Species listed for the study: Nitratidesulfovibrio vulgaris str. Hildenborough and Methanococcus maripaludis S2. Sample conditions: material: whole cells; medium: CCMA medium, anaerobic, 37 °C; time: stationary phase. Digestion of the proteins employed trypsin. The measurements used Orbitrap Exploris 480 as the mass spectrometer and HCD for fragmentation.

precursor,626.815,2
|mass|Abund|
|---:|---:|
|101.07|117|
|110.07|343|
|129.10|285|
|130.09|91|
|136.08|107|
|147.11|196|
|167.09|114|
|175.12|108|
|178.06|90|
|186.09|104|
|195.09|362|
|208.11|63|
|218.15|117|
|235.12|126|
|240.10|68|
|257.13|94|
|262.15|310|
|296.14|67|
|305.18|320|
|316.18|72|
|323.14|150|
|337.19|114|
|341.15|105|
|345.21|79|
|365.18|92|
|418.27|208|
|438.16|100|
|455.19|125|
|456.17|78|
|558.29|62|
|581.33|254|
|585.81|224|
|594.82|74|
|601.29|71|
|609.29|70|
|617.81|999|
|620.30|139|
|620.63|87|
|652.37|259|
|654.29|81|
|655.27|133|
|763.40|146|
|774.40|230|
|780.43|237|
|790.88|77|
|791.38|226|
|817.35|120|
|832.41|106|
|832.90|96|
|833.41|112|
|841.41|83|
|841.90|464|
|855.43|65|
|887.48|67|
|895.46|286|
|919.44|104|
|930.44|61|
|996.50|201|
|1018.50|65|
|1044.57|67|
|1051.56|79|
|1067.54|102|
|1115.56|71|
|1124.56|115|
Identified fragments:
147.11 y1
218.15 y2
305.18 y3
418.27 y4
581.33 y5
652.37 y6
780.43 y7
895.46 y8
996.50 y9
1067.54 y10
1124.56 y11
186.09 b2
257.13 b3
129.10 y1-H2O
130.09 y1-NH3
763.40 y7-NH3
240.10 b3-NH3
341.15 b4-NH3
455.19 b5-H2O
456.17 b5-NH3
654.29 b7-H2O
655.27 b7-NH3
817.35 b8-H2O
930.44 b9-H2O
101.07 a1
617.81 parent-H2O 2+
136.08 imm(Y)
Peptide call: QGATDQAYLSAK
Est. probability: 99%
Not ruled out: none close
PTMs: none
Molecular formula: C53H85N15O20
Share of listed intensity explained: 51%
Cleavages seen: 11 of 11
Species: Nitratidesulfovibrio vulgaris
Order not shown by the fragments: none